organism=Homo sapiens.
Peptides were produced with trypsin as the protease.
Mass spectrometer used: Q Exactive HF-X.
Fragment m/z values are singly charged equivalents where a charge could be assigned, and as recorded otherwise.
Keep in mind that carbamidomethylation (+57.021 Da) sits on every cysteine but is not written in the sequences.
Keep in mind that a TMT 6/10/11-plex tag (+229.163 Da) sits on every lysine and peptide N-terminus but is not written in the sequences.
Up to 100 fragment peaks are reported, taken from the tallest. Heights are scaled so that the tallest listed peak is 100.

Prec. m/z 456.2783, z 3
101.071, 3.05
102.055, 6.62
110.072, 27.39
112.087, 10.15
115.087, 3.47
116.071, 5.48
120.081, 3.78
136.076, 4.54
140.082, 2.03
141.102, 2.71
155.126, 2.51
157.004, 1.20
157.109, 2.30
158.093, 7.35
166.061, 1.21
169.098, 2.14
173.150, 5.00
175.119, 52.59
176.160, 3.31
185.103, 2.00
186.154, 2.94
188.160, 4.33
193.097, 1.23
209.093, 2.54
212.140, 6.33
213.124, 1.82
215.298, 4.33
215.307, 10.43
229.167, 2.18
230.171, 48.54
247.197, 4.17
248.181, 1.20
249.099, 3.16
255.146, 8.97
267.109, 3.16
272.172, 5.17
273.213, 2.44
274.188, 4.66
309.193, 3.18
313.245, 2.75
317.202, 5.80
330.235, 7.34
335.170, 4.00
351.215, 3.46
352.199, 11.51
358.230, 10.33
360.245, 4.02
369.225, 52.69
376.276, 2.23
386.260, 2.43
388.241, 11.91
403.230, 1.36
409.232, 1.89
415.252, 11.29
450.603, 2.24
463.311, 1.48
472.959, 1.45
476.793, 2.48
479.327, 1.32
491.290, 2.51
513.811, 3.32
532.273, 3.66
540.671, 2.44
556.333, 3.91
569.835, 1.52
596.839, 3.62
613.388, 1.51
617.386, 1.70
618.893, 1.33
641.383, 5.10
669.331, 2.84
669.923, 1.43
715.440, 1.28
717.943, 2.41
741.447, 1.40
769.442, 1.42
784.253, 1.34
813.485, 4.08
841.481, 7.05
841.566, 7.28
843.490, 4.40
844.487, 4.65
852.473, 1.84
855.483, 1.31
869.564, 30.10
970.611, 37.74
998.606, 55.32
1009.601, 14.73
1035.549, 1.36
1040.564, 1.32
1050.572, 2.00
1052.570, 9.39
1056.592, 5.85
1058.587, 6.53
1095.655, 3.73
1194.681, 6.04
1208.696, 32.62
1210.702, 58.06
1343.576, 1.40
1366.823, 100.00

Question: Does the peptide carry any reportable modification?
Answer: No reportable modification.

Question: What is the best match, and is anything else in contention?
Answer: QGPKEPPR - very strong, 99%

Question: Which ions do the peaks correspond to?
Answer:
Imm-Q: 101.071
Imm-E: 102.055
Imm-R-NH3: 112.087
y1-H2O: 157.109
y1-NH3: 158.093
y1: 175.119
whole tag: 230.171
y2-NH3: 255.146
y2: 272.172
a1: 330.235
y3-H2O: 351.215
y3-NH3: 352.199
b1: 358.230
y3: 369.225
b2: 415.252
p-NH3³⁺: 450.603
y6²⁺: 476.793
b5-NH3²⁺: 491.290
int. GPKE: 641.383
a4: 841.566
b4: 869.564
a5: 970.611
b5: 998.606
y7: 1009.601
b6: 1095.655
p: 1366.823

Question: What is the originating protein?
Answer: Pre-B-cell leukemia transcription factor-interacting protein 1 (PBXIP1, Q96AQ6), residues 536 to 543.

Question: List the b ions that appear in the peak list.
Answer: b1, b2, b4, b5 and b6.

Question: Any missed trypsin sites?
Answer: After K4; 1 in total.